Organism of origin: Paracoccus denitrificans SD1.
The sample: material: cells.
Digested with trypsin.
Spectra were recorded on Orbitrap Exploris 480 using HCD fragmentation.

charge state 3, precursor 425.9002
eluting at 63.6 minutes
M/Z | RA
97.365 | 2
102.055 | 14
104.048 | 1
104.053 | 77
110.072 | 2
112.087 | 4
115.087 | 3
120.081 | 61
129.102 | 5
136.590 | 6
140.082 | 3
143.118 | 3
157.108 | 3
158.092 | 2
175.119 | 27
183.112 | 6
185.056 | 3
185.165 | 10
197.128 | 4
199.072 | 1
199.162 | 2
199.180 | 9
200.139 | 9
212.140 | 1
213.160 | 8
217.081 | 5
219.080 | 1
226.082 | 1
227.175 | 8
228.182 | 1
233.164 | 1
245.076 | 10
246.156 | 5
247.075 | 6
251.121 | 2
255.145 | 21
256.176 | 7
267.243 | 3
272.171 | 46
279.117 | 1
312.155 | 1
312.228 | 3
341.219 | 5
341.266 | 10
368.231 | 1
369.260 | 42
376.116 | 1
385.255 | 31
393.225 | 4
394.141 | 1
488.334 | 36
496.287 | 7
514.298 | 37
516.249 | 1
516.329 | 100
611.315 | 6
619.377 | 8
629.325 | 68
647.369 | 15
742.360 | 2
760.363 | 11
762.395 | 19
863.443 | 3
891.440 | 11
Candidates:
* RVLFMDELPR | 99%
Mods: none; Monoisotopic mass: 1274.6805 Da; Bonds covered: 8 of 9; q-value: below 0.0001; Protein: AMP-dependent synthetase and ligase (Pden_1719, A1B2S2); Measured neutral mass: 1274.679 Da; Residues the ladder does not order: R1-V2
Identified fragments:
m/z 102.055: imm(E)
m/z 104.053: imm(M)
m/z 112.087: imm(R-NH3)
m/z 120.081: b2-NH3^2
m/z 136.590: y2^2
m/z 157.108: y1-H2O
m/z 158.092: y1-NH3
m/z 175.119: y1
m/z 185.165: int. VL-CO
m/z 213.160: int. VL
m/z 217.081: int. DE-CO
m/z 219.080: int. MD-CO
m/z 228.182: a2
m/z 245.076: int. DE
m/z 247.075: int. MD
m/z 251.121: int. FM-CO
m/z 255.145: y2-NH3
m/z 256.176: b2
m/z 272.171: y2
m/z 279.117: int. FM
m/z 341.266: a3
m/z 368.231: y3-NH3
m/z 369.260: b3
m/z 376.116: int. MDE
m/z 385.255: y3
m/z 394.141: int. FMD
m/z 488.334: a4
m/z 496.287: y4-H2O
m/z 514.298: y4
m/z 516.329: b4
m/z 611.315: y5-H2O
m/z 619.377: a5
m/z 629.325: y5
m/z 647.369: b5
m/z 742.360: y6-H2O
m/z 760.363: y6
m/z 762.395: b6
m/z 863.443: a7
m/z 891.440: b7